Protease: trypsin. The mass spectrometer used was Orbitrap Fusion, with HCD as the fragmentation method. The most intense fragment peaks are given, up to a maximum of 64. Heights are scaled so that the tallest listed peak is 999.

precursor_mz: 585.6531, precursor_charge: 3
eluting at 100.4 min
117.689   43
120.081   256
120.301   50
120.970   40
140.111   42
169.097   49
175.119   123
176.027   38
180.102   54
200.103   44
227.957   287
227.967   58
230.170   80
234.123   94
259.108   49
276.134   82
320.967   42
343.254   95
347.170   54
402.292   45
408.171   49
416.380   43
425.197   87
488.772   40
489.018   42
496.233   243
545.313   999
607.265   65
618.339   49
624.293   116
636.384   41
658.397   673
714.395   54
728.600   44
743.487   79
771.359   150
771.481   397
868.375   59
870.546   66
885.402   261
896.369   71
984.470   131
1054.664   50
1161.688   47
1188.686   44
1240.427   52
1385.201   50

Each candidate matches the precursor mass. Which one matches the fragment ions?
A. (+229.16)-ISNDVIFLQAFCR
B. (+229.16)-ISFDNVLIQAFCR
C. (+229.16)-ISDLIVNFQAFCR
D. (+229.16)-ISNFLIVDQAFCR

Best fit: C
b and y ions matched to peaks: 5 for A, 5 for B, 12 for C and 5 for D.

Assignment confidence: firm, 99%
Annotation: imm. F (120.081), y1 (175.119), internal-QA (200.103), cleaved tag (230.170), internal-FQ (276.134), b1 (343.254), internal-FQA (347.170), a2 (402.292), y3-NH3 (408.171), y3 (425.197), y4 (496.233), b3 (545.313), y5-NH3 (607.265), y5 (624.293), b4 (658.397), a5 (743.487), y6 (771.359), b5 (771.481), y7-NH3 (868.375), b6 (870.546), y7 (885.402), y8 (984.470)